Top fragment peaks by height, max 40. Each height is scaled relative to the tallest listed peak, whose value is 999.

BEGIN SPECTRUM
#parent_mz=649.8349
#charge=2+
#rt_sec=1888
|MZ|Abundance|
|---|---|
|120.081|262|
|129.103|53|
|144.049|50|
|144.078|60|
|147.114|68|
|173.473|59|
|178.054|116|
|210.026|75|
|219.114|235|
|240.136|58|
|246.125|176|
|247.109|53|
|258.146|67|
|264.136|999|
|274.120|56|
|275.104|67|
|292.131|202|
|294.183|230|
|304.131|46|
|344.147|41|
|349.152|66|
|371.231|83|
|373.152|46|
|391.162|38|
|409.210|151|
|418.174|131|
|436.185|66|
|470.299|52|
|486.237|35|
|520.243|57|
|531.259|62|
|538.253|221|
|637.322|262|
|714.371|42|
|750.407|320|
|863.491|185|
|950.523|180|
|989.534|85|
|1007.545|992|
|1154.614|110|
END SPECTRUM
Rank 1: (+57.02)-SFGSLLVEDFK, 0.70 or something else, 0.30
Precursor neutral mass: 1297.655 Da
Identified fragments:
m/z 147.11: y1
m/z 294.18: y2
m/z 409.21: y3
m/z 538.25: y4
m/z 637.32: y5
m/z 750.41: y6
m/z 863.49: y7
m/z 950.52: y8
m/z 1007.55: y9
m/z 1154.61: y10
m/z 292.13: b2
m/z 349.15: b3
m/z 436.19: b4
m/z 129.10: y1-H2O
m/z 520.24: y4-H2O
m/z 989.53: y9-H2O
m/z 274.12: b2-H2O
m/z 418.17: b4-H2O
m/z 531.26: b5-H2O
m/z 264.14: a2
m/z 240.14: int. GSL-H2O
m/z 258.15: int. GSL
m/z 344.15: int. VED
m/z 371.23: int. GSLL
m/z 120.08: F immonium

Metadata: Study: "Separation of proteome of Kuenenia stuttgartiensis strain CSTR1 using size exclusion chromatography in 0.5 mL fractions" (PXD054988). This one is from Candidatus Kuenenia stuttgartensis. Protein cleavage by trypsin. MS/MS on Orbitrap Fusion, fragmentation by HCD.